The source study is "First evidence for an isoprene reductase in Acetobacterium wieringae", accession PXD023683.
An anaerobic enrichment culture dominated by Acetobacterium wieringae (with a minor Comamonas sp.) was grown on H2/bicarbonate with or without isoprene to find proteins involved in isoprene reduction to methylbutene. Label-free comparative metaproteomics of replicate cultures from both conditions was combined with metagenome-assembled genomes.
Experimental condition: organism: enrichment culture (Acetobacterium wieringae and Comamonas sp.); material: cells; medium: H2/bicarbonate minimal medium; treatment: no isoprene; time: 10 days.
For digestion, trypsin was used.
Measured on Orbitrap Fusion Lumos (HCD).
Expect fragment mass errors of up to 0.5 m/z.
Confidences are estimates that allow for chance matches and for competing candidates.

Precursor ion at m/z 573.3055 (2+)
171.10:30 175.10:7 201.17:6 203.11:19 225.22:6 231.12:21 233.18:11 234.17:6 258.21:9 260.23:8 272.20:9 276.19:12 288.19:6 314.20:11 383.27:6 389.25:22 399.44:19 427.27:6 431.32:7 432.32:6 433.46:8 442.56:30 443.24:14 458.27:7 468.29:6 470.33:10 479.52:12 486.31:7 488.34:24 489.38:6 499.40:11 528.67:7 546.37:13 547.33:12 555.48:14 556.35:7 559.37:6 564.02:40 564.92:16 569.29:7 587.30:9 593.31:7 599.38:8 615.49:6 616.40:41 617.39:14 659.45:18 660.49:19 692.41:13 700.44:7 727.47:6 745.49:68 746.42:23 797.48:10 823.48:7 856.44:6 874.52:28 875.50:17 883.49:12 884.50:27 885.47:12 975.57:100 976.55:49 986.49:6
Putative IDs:
1. AVTEEGAVIEK - 0.99
Modified residues: none; Formula: C49H84N12O19; Theoretical neutral mass: 1144.5976 Da; Error: -1.0 ppm; Cleavages seen: 8 of 10; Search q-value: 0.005; Order not shown by the fragments: A1-V2, E10-K11
Ions assigned:
171.10 30 b2
175.10 7 unknown
201.17 6 unknown
203.11 19 unknown
225.22 6 unknown
231.12 21 unknown
233.18 11 unknown
234.17 6 unknown
258.21 9 y2-H2O
260.23 8 unknown
272.20 9 b3
276.19 12 y2
288.19 6 unknown
314.20 11 unknown
383.27 6 b4-H2O
389.25 22 y3
399.44 19 unknown
427.27 6 unknown
431.32 7 unknown
432.32 6 unknown
433.46 8 unknown
442.56 30 unknown
443.24 14 unknown
458.27 7 unknown
468.29 6 unknown
470.33 10 y4-H2O
479.52 12 unknown
486.31 7 unknown
488.34 24 y4
489.38 6 y4 iso1
499.40 11 unknown
528.67 7 unknown
546.37 13 unknown
547.33 12 unknown
555.48 14 unknown
556.35 7 unknown
559.37 6 y5
564.02 40 p-H2O²⁺
564.92 16 unknown
569.29 7 b6-H2O
587.30 9 b6
593.31 7 unknown
599.38 8 y6-NH3
615.49 6 unknown
616.40 41 y6
617.39 14 y6 iso1
659.45 18 unknown
660.49 19 unknown
692.41 13 unknown
700.44 7 unknown
727.47 6 y7-H2O
745.49 68 y7
746.42 23 y7 iso1
797.48 10 unknown
823.48 7 unknown
856.44 6 y8-H2O
874.52 28 y8
875.50 17 y8 iso1
883.49 12 unknown
884.50 27 unknown
885.47 12 unknown
975.57 100 y9
976.55 49 y9 iso1
986.49 6 unknown